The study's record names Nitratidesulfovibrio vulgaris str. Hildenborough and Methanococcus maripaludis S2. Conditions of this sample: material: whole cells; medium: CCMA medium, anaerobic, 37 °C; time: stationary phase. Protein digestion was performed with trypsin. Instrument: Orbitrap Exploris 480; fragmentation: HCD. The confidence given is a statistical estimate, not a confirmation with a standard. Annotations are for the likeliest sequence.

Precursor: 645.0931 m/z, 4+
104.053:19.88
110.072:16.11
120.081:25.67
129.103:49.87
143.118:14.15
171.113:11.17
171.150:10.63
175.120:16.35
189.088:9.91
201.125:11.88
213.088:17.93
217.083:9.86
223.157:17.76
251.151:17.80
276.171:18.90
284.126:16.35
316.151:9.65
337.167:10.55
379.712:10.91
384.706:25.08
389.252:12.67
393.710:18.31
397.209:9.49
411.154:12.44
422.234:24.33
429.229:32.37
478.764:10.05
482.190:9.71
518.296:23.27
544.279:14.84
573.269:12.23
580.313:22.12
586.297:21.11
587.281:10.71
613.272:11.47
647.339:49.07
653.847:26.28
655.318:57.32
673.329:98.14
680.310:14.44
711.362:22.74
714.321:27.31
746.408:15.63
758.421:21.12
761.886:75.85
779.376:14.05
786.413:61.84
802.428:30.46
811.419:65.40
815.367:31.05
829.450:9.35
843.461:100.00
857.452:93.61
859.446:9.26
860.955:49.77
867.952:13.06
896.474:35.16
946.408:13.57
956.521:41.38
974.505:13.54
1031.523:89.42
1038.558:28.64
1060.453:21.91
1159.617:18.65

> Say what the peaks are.
y1 (175.12); y2 (276.17); y3 (389.25); y4 (518.30); y5 (647.34); y6 (746.41); y7 (843.46); y7(2+) (422.23); y8 (974.51); y9 (1031.52); y10 (1159.62); y10(2+) (580.31); y11(2+) (653.85); y12(2+) (711.36); y13(2+) (761.89); y14(2+) (811.42); y15(2+) (860.96); y16(2+) (896.47); b6 (586.30); b7 (673.33); b7(2+) (337.17); b8 (786.41); b8(2+) (393.71); b9 (857.45); b9(2+) (429.23); b10 (956.52); b10(2+) (478.76); b16(2+) (802.43); b17(2+) (867.95); b7-18 (655.32); b8-18(2+) (384.71); b11-17 (1038.56); a8 (758.42); internal AV-28 (143.12); internal AV (171.11); internal TD-28 (189.09); internal SI (201.13); internal TD (217.08); internal VTD (316.15); imm M (104.05); imm F (120.08)

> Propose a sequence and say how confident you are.
SRAEAASIAVVTDFKGMPVEELTR - 0.99

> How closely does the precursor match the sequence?
The m/z should be 645.0890 in theory, so the error is +6.4 ppm.

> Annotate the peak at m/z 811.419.
m/z 811.419 represents y14(2+), namely the last 14 residues (VTDFKGMPVEELTR), charge 2+.

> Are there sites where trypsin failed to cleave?
Cleavage did not occur after R2 and K15; the total is 2.

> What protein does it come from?
Large ribosomal subunit protein uL10 (rplJ, Q727C9, Nitratidesulfovibrio vulgaris), residues 15 to 38.